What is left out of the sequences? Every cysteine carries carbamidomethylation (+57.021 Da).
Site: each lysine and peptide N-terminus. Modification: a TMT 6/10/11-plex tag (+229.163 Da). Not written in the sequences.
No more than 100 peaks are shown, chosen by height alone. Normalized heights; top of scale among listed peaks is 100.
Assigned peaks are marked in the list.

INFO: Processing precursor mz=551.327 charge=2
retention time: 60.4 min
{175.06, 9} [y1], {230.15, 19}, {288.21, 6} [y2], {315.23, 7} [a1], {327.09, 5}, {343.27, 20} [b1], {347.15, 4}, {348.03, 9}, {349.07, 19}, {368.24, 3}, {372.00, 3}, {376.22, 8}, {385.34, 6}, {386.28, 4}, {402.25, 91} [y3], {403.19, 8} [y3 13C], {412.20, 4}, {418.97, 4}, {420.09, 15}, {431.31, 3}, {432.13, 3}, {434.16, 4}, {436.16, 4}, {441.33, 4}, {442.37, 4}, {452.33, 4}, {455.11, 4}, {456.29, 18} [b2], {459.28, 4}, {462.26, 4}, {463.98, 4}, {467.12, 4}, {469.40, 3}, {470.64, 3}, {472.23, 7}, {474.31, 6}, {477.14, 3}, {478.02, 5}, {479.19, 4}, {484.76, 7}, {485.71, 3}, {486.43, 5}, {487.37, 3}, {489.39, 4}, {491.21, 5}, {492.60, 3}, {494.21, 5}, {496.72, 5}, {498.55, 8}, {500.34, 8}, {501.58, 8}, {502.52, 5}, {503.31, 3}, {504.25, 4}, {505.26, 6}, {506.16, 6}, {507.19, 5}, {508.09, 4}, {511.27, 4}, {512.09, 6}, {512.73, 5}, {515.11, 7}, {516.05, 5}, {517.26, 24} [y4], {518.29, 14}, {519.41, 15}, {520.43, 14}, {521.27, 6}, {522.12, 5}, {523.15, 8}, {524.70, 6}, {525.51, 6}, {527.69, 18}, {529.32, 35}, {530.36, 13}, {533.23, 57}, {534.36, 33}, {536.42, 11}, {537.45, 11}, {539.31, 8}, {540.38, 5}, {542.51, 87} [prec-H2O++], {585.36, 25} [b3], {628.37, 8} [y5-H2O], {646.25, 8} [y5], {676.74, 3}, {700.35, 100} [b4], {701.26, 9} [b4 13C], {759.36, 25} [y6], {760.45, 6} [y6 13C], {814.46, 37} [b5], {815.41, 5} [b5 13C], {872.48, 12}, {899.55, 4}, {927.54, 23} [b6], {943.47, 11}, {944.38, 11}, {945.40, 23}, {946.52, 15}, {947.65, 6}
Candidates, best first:
  LLEDNIR (secure, 99%)
Chemical formula: C45[13C]4H85N12[15N]O15
Calculated monoisotopic mass: 1100.6393 Da
Explained intensity: 44%
Bond coverage: 6 of 6
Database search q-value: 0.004
Protein match: Ceruloplasmin (CP, P00450)
Taxon: Homo sapiens
Measured neutral mass: 1100.639 Da

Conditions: The sample derives from Homo sapiens. The sample: material: bronchoalveolar lavage fluid supernatant; mixed groups: active TB pretreatment and end of treatment in one TMT set; extract: albumin and IgG depleted, C18 StageTip fractionated peptides; fraction: fraction 1. The digesting enzyme was trypsin. Instrument: Orbitrap Fusion Lumos (fragmentation by CID). Low-resolution MS/MS; allow 0.5 m/z on fragment masses.